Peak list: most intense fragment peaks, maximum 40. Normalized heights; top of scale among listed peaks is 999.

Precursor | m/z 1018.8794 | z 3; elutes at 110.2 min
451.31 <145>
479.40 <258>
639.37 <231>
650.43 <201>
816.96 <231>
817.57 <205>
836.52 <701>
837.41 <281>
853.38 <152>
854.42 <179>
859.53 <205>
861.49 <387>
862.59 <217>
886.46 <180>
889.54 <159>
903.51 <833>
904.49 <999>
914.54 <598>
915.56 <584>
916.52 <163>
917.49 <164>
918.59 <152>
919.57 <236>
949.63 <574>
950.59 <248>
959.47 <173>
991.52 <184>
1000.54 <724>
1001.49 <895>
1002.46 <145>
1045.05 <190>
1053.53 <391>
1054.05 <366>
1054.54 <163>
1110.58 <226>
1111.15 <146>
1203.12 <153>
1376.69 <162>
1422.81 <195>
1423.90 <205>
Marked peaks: 451.31 -> y1, 650.43 -> y3, 836.52 -> y5, 949.63 -> y6, 816.96 -> y13++, 1422.81 -> b10, 1053.53 -> b17++, 1110.58 -> b18++, 1203.12 -> b20++, 837.41 -> y5 iso1, 950.59 -> y6 iso1, 1423.90 -> b10 iso1
Ranking: {"NGFIQSLK(+304.21)DDPSQSANVLGEAQK(+304.21)": "60%", "something else": "40%"}
Neutral mass: 3053.616 Da

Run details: The biological source of the sample is Mus musculus. Recorded for this sample: strain: Ht22; material: cells; extract: PI3K p85 immunoprecipitate; mixed channels: astrocyte conditioned media x3, cell-free media x3, blocking-peptide negative control. Proteins were cut into peptides with trypsin. Which instrument and fragmentation? Orbitrap Fusion and CID. Fragment m/z values are accurate only to about 0.5.